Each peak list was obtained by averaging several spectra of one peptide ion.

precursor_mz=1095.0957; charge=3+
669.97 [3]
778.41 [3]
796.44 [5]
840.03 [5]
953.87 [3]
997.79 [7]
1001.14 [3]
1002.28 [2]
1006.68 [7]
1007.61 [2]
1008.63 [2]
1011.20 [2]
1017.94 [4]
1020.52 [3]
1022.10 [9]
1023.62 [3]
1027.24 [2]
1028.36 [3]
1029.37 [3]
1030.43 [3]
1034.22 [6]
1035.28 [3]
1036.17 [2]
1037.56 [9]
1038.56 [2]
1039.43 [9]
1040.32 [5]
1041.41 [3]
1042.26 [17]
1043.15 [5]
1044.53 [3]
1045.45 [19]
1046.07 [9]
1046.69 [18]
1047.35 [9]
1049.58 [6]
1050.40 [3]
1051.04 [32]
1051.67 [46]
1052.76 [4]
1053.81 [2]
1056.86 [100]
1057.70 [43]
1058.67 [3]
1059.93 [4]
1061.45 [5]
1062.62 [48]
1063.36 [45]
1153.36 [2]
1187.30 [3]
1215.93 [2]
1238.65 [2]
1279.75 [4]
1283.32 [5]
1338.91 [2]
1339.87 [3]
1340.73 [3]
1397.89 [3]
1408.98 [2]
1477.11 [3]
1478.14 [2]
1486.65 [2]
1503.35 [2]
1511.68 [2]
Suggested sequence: SKEEMS[Phospho]NNNNNNNSSSNGGAFNNSYHESR - 20%; else SKEEMSNNNNNNNS[Phospho]SSNGGAFNNSYHESR - 20%; else SKEEMSNNNNNNNSS[Phospho]SNGGAFNNSYHESR - 20%; else S[Phospho]KEEMSNNNNNNNSSSNGGAFNNSYHESR - 15%
The peaks do not settle the modification site.
Peak annotations for the leading candidate:
669.97 [3] ?
778.41 [3] y6
796.44 [5] ?
840.03 [5] ?
953.87 [3] ?
997.79 [7] ?
1001.14 [3] ?
1002.28 [2] ?
1006.68 [7] ?
1007.61 [2] ?
1008.63 [2] ?
1011.20 [2] ?
1017.94 [4] ?
1020.52 [3] ?
1022.10 [9] ?
1023.62 [3] ?
1027.24 [2] ?
1028.36 [3] ?
1029.37 [3] ?
1030.43 [3] ?
1034.22 [6] ?
1035.28 [3] ?
1036.17 [2] ?
1037.56 [9] ?
1038.56 [2] ?
1039.43 [9] ?
1040.32 [5] ?
1041.41 [3] ?
1042.26 [17] ?
1043.15 [5] ?
1044.53 [3] ?
1045.45 [19] ?
1046.07 [9] ?
1046.69 [18] ?
1047.35 [9] ?
1049.58 [6] ?
1050.40 [3] ?
1051.04 [32] ?
1051.67 [46] ?
1052.76 [4] ?
1053.81 [2] ?
1056.86 [100] b20-H2O 2+
1057.70 [43] ?
1058.67 [3] ?
1059.93 [4] ?
1061.45 [5] ?
1062.62 [48] precursor-H3PO4 3+
1063.36 [45] ?
1153.36 [2] y9
1187.30 [3] ?
1215.93 [2] ?
1238.65 [2] ?
1279.75 [4] ?
1283.32 [5] ?
1338.91 [2] ?
1339.87 [3] ?
1340.73 [3] ?
1397.89 [3] ?
1408.98 [2] ?
1477.11 [3] ?
1478.14 [2] ?
1486.65 [2] ?
1503.35 [2] ?
1511.68 [2] b27 2+

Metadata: Species of origin: Plasmodium falciparum. Peptides were fragmented with CID. Fragments were measured at unit resolution, so match them within 0.5 m/z.